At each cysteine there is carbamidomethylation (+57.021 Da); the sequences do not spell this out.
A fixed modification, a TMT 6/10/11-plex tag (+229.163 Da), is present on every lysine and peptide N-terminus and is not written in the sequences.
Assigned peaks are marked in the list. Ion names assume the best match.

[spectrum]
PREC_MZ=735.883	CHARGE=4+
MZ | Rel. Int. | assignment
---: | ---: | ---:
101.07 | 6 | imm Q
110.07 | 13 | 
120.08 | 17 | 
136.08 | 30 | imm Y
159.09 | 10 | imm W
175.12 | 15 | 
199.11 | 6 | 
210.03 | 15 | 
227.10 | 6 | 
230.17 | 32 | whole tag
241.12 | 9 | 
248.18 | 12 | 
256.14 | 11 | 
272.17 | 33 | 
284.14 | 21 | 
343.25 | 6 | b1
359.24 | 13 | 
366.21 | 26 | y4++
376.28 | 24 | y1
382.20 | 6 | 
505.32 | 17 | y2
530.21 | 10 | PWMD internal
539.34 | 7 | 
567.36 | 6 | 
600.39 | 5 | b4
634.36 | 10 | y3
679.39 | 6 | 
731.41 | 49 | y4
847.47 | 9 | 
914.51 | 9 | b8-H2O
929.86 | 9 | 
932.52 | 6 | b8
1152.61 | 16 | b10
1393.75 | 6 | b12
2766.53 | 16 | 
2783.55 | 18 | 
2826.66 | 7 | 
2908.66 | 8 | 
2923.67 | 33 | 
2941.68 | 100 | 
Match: LSLGTGSSYGLQVPWMDSTPEEK
Probability: 90%
Lower-ranked matches: none in contention
Calculated monoisotopic mass: 2939.4992 Da
Matched intensity: 40%
Backbone bonds with an ion: 9 of 22
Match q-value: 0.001
Precursor neutral mass: 2939.503 Da

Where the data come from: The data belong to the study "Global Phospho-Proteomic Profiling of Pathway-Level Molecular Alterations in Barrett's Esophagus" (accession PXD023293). Sample species: Homo sapiens. Experimental condition: material: esophageal biopsy; multiplexed: Barrett's esophagus, paired adjacent normal and non-Barrett's control biopsies. The enzyme used for digestion was trypsin. Analysis was carried out on Q Exactive HF-X. Processing: isotope clusters collapsed and converted to charge 1; other peaks left as measured.